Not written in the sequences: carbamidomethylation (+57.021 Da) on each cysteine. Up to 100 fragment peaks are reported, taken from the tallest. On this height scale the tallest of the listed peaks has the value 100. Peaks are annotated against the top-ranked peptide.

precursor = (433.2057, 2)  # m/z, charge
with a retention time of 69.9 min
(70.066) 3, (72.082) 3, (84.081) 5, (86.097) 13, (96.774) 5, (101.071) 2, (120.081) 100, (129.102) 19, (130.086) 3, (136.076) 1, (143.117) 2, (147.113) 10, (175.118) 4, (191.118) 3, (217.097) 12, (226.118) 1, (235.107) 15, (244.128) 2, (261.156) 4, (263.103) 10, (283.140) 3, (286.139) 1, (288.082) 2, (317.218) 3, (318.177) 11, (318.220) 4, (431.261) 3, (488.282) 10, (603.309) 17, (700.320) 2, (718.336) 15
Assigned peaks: 147.113 is y1 +K | 261.156 is y2 +N | 318.177 is y3 +G | 431.261 is y4 +L | 488.282 is y5 +G | 603.309 is y6 +D | 718.336 is y7 +D | 263.103 is b2 +FD | 129.102 is y1-H2O | 130.086 is y1-NH3 | 244.128 is y2-NH3 | 700.320 is y7-H2O | 235.107 is a2 | 286.139 is int DGL | 288.082 is int DDG | 84.081 is imm K-NH3 | 86.097 is imm L/I | 120.081 is imm F
Peptide matches: {"FDDGLGNK": 0.99}
Modified residues: none | Elemental formula: C37H56N10O14 | Mass error: -1.0 ppm | Share of listed intensity explained: 84% | Bonds covered: 7 of 7 | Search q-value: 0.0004

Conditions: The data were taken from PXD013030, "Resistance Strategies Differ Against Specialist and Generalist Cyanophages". Sample details: organism: Synechococcus; treatment: cyanophage infection. Enzyme used for proteolysis: trypsin. Spectra were recorded on Q Exactive using HCD fragmentation.